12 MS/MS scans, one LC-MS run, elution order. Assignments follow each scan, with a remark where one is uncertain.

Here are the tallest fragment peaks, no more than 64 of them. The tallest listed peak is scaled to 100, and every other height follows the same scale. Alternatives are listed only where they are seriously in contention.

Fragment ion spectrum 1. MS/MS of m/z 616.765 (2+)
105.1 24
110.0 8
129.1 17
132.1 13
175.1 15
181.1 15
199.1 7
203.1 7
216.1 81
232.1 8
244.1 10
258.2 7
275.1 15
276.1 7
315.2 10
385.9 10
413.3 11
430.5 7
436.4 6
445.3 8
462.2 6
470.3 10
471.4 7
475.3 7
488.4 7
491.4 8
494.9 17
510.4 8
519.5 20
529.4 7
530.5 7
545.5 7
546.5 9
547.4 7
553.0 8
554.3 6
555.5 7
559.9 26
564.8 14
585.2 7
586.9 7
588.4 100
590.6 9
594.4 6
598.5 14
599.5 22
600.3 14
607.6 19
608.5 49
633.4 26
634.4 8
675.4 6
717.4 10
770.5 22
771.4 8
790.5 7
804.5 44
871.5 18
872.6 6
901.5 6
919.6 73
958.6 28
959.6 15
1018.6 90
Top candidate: NC(cam)STHNGWTR
Confidence: strong, 90%
Explained peaks: Imm-H 110.0; y1 175.1; b2 275.1; y6 2+ 385.9; y7 2+ 436.4; y3-NH3 or b4-H2O 445.3; y3 462.2; y9 2+ 559.9; b5 600.3; y5 633.4; y5 13C 634.4; y6 770.5; y7 871.5; y7 13C 872.6; y8 958.6; y8 13C 959.6

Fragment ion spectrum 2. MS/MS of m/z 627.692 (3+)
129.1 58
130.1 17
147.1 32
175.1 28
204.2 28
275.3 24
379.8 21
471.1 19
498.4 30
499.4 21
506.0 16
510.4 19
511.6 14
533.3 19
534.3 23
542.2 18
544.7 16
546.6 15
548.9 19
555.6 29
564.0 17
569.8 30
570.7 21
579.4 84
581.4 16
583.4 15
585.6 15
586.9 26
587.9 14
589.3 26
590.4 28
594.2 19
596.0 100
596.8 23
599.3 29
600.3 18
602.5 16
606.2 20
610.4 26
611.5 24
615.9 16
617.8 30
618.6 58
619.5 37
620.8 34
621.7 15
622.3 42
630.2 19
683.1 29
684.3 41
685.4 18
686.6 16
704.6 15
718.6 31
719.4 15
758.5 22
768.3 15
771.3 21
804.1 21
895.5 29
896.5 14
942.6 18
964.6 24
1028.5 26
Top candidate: SSPKAKSPVNLSPAAVAAGK at M+1
Confidence: strong, 95%
Explained peaks: y1-H2O 129.1; y1 147.1; b2 175.1; y2 204.2; y3 275.3; b5 471.1; b11 2+ 555.6; y18 3+ 569.8; b6 599.3; b14 2+ 683.1; y8 684.3; y8 13C 685.4; b15 2+ 718.6; b16 2+ 768.3; y9 771.3

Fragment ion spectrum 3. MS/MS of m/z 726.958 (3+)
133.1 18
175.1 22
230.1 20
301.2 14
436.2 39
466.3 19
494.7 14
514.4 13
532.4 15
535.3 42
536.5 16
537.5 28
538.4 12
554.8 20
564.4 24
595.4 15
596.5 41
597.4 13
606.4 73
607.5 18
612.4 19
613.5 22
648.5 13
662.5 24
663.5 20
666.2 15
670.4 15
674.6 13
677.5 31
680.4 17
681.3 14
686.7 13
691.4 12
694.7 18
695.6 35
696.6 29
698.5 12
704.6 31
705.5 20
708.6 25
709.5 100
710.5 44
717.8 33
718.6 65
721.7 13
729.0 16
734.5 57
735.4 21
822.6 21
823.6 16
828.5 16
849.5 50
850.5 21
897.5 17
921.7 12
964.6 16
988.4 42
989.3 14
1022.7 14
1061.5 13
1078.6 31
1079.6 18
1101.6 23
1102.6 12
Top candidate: GGC(cam)AEHTDC(cam)INN(deam)DGAAVTC(cam)R
Confidence: strong, 90%
Not ruled out: GGC(cam)AEHTDC(cam)IN(deam)NDGAAVTC(cam)R - very weak, 10%
Explained peaks for the first candidate: y1 175.1; y3 436.2; y4 535.3; y4 13C 536.5; y11 2+ 596.5; y5 606.4; y5 13C 607.5; b6 612.4; y6 677.5; y7 734.5; y7 13C 735.4; b8 828.5; y8 849.5; y8 13C 850.5; y9 964.6; b9 988.4; b9 13C 989.3; y19 2+ or y10-NH3 1061.5; y10 1078.6; y10 13C 1079.6; b10 1101.6; b10 13C 1102.6

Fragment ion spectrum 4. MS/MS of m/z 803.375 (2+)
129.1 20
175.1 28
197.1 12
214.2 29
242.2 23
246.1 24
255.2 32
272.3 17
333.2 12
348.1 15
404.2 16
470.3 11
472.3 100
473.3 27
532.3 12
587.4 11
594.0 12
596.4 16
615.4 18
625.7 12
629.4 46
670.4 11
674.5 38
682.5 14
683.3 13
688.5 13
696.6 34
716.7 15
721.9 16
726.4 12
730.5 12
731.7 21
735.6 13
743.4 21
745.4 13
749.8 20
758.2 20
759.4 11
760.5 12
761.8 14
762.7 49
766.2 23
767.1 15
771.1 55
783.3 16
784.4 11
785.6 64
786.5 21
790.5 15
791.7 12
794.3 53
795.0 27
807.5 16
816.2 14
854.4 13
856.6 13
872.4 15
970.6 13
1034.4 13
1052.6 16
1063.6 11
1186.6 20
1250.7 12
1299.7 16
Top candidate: QLISEYHM(ox)DPEAR at M+1
Confidence: very strong, 99%
Explained peaks: y1 175.1; a2 214.2; b2 242.2; y2 246.1; y4 472.3; y4 13C 473.3; y5 587.4; y10 2+ 625.7; y11 2+ 682.5; parent-H2O 2+ 794.3; b7-NH3 or y7-NH3 854.4; y8 1034.4; y10 1250.7

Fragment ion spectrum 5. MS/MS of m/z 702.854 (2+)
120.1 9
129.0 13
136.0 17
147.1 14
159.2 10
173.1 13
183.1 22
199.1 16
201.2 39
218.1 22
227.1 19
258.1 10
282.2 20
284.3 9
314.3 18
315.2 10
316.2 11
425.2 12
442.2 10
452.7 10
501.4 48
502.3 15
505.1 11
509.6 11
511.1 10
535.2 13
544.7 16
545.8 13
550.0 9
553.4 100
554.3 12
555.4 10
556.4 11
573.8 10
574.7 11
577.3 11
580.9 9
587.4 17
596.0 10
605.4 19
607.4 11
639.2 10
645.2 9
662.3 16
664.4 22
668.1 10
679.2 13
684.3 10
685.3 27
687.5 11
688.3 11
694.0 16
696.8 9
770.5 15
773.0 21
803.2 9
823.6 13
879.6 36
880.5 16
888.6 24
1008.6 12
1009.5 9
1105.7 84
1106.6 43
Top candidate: ISVPESQYPAN(deam)AK
Confidence: strong, 95%
Explained peaks: Imm-Y 136.0; y1 147.1; a2 173.1; b2 201.2; b3-H2O 282.2; y3-NH3 316.2; y5 501.4; y5 13C 502.3; y10 2+ 553.4; y6 664.4; parent-H2O 2+ 694.0; y8 879.6; y8 13C 880.5; y9 1008.6; y9 13C 1009.5; y10 1105.7; y10 13C 1106.6

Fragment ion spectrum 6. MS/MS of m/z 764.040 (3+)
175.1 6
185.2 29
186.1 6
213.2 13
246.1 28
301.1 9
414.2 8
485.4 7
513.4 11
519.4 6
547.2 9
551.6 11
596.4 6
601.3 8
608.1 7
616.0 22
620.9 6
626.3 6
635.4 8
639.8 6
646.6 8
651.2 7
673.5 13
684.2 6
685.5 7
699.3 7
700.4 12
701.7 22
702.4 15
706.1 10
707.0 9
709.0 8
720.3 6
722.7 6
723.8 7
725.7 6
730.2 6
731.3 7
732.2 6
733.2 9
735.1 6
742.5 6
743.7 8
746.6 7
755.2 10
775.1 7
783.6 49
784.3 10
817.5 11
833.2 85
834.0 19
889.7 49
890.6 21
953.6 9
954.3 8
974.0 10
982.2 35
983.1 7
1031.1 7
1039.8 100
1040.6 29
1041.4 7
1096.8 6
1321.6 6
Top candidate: VIN(deam)GQIVYGDEAGRPGSQSDAR
Confidence: strong, 95%
Explained peaks: y1 175.1; a2 185.2; b2 213.2; y2 246.1; a5 485.4; b5 513.4; y11 2+ 551.6; y12 2+ 616.0; b6 626.3; y13 2+ 673.5; y14 2+ 701.7; y7 720.3; y21 3+ 731.3; y15 2+ 783.6; y8 817.5; y16 2+ 833.2; y17 2+ 889.7; y18 2+ 953.6; y19 2+ 982.2; y20 2+ 1039.8

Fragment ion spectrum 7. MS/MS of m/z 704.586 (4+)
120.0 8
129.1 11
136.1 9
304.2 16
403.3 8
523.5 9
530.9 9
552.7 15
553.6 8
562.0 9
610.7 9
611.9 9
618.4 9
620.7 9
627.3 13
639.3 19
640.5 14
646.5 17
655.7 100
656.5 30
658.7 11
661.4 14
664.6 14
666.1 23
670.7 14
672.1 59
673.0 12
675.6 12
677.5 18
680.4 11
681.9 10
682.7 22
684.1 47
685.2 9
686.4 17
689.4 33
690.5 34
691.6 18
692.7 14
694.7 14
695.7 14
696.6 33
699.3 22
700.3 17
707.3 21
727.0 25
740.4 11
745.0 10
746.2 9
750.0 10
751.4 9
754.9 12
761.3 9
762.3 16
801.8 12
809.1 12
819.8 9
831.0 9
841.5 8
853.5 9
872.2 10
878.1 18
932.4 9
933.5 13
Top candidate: RLM(ox)NSADQQAYLPETVKYPC(cam)EER at M+1
Confidence: very strong, 98%
Explained peaks: a1 129.1; Imm-Y 136.1; y2 304.2; b9 2+ 530.9; b5 618.4; b6 689.4; y5 690.5; y5 13C 691.6; y12 2+ 761.3; y6 853.5; y14 2+ 878.1; b8 932.4

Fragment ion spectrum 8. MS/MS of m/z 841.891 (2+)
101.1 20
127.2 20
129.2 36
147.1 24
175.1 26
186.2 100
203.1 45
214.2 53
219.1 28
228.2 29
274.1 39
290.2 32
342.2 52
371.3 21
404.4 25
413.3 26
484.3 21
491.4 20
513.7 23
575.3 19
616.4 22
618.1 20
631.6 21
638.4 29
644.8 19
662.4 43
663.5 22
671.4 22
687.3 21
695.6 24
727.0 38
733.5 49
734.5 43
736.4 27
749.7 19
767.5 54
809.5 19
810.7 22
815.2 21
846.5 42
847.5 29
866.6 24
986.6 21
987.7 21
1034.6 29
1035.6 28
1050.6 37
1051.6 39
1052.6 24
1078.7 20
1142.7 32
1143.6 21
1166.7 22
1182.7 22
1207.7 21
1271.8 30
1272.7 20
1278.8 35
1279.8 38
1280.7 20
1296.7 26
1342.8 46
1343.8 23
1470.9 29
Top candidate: AMALNM(ox)GMLASNDQAK at M+1
Confidence: moderate, 70%
Not ruled out: AMALNMGM(ox)LASNDQAK at M+1 - very weak, 30%
Explained peaks for the first candidate: y1-H2O 129.2; y1 147.1; a2 175.1; b2 203.1; b3 274.1; b5-NH3 484.3; y5 575.3; y6 662.4; y6 13C 663.5; b7-H2O 687.3; y7 733.5; y8 846.5; y8 13C 847.5; y10 1034.6

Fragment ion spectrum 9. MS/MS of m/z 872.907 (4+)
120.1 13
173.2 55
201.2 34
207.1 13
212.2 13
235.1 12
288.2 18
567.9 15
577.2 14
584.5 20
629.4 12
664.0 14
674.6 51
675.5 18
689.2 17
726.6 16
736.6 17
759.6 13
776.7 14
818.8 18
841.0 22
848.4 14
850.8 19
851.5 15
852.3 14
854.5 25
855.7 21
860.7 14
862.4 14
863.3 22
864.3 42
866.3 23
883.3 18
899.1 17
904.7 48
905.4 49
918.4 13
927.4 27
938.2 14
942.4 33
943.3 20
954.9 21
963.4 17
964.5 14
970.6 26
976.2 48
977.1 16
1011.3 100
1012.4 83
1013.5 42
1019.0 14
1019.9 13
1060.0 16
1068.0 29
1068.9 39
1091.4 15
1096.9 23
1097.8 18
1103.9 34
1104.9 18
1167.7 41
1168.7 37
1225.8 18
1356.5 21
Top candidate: SLSFQTIDM(ox)NEANPAEGDKQKPEATC(cam)VTFDK at M+1
Confidence: strong, 85%
Explained peaks: Imm-F 120.1; a2 173.2; b2 201.2; b3 288.2; y10 2+ 584.5; y18 3+ 674.6; y13 2+ 776.7; b15 2+ 818.8; y15 2+ 862.4; y23 3+ 866.3; b16 2+ 883.3; y24 3+ 904.7; y16 2+ 927.4; y25 3+ 942.4; y26 3+ 976.2; y18 2+ 1011.3; y19 2+ 1068.0; b20 2+ or y29 3+ 1096.9; y20 2+ 1103.9; y10 1167.7; y10 13C 1168.7; y24 2+ 1356.5

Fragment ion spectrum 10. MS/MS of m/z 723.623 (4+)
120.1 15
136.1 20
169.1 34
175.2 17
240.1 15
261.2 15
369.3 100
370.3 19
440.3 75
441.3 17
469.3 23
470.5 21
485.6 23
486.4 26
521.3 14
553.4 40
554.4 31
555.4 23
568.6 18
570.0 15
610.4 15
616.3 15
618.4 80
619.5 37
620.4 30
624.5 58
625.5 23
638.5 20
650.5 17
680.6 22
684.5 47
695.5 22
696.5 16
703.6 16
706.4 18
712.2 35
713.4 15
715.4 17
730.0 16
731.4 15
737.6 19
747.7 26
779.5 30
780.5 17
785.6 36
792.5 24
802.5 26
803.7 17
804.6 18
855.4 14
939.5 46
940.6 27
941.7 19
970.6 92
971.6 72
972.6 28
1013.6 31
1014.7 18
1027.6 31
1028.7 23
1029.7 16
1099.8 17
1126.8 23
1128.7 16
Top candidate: LVAHAQN(deam)GM(ox)PVSAEAISVEPAALPQFAR
Confidence: strong, 90%
Explained peaks: Imm-F 120.1; y1 175.2; y4 2+ 261.2; y4 521.3; b11 2+ 568.6; y5 618.4; y5 13C 619.5; b14 2+ 712.2; y6 731.4; b15 2+ 747.7; b8 792.5; y7 802.5; y7 13C 803.7; b9 939.5; b9 13C 940.6; y9 970.6; y9 13C 971.6; y10 1099.8

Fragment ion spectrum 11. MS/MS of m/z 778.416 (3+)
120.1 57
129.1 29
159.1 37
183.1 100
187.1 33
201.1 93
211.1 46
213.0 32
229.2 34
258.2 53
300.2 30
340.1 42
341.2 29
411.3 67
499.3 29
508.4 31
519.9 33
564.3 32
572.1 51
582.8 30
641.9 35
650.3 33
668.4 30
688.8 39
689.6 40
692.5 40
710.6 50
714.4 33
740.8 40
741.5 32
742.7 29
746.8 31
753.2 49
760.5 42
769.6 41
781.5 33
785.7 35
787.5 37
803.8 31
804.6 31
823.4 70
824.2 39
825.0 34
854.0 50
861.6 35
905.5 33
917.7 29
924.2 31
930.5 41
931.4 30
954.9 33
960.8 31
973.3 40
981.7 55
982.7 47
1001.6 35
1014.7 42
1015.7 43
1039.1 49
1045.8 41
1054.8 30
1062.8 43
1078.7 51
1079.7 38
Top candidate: unknown

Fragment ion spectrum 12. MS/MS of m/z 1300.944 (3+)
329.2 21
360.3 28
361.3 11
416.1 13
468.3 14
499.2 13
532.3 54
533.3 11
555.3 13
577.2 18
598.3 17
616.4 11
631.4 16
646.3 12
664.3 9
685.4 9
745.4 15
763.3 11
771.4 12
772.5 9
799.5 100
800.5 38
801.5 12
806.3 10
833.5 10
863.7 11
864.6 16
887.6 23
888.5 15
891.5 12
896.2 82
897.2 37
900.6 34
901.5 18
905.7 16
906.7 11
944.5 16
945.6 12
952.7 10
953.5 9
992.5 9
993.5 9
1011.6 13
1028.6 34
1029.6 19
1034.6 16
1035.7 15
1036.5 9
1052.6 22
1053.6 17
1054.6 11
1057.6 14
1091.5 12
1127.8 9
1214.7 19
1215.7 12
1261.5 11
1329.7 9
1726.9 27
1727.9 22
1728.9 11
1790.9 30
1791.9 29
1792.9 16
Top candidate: QEGGLSSFVFPC(cam)ASTVSLQIPGC(cam)M(ox)DSVQTPAVGDQGR at M+2
Confidence: strong, 90%
Explained peaks: y3 360.3; b5-NH3 468.3; y5 532.3; y5 13C 533.3; y6 631.4; y7-NH3 685.4; y8 799.5; y8 13C 800.5; y17 2+ 896.2; y9 900.6; y9 13C 901.5; b9 905.7; b9 13C 906.7; y18 2+ 952.7; y10-NH3 1011.6; y10 1028.6; y10 13C 1029.6; b10-H2O 1034.6; b10 1052.6; b10 13C 1053.6; y11 1127.8; y12 1214.7; y12 13C 1215.7; y13 1329.7; y17 1790.9; y17 13C 1791.9

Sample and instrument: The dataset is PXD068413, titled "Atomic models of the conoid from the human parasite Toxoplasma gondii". Taxon: Toxoplasma gondii. Proteins were proteolysed with trypsin. The mass spectrometer was Orbitrap Eclipse. Fragment tolerance: 0.5 m/z.